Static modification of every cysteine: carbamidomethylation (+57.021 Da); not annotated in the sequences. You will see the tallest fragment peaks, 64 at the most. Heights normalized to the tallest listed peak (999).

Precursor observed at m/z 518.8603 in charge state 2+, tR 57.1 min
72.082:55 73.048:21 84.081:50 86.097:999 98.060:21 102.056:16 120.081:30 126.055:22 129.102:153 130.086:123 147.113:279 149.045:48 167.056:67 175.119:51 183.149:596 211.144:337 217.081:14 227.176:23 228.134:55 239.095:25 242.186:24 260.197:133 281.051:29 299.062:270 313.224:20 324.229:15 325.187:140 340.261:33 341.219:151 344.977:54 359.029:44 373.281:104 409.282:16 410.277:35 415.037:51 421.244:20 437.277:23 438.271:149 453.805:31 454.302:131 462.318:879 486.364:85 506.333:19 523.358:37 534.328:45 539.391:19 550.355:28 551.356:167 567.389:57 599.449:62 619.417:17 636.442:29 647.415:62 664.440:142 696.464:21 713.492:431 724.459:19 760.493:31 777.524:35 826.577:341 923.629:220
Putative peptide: IPLNLLLLK (very high, 99%)
Modified residues: none
Precursor mass error: +0.4 ppm
Matched intensity: 86%
Protein: Quinone oxidoreductase (FRAAL1956, Q0RPC7)
Protein positions: 207-215
Species: Frankia alni
Precursor neutral mass: 1035.706 Da
Order taken from the database: none
Matched peaks: 84.081 (imm. K-NH3), 86.097 (imm. L/I), 129.102 (y1-H2O), 130.086 (y1-NH3), 147.113 (y1), 183.149 (a2), 211.144 (b2), 227.176 (int. LL), 228.134 (int. LN), 242.186 (y2-H2O), 260.197 (y2), 324.229 (b3), 325.187 (int. PLN), 340.261 (int. LLL), 341.219 (int. LNL), 373.281 (y3), 410.277 (a4), 421.244 (b4-NH3), 438.271 (b4), 453.805 (y8-NH3^2), 454.302 (int. LNLL), 462.318 (y8^2), 486.364 (y4), 523.358 (a5), 534.328 (b5-NH3), 551.356 (b5), 599.449 (y5), 636.442 (a6), 647.415 (b6-NH3), 664.440 (b6), 696.464 (y6-NH3), 713.492 (y6), 760.493 (b7-NH3), 777.524 (b7), 826.577 (y7), 923.629 (y8)

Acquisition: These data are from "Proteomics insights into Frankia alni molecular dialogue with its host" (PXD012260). This sample is of Frankia alni ACN14a origin. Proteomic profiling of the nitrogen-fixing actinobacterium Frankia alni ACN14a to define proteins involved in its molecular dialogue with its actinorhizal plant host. Sample details: strain: ACN14a. The digestion used trypsin. Tandem mass spectra were obtained on Q Exactive.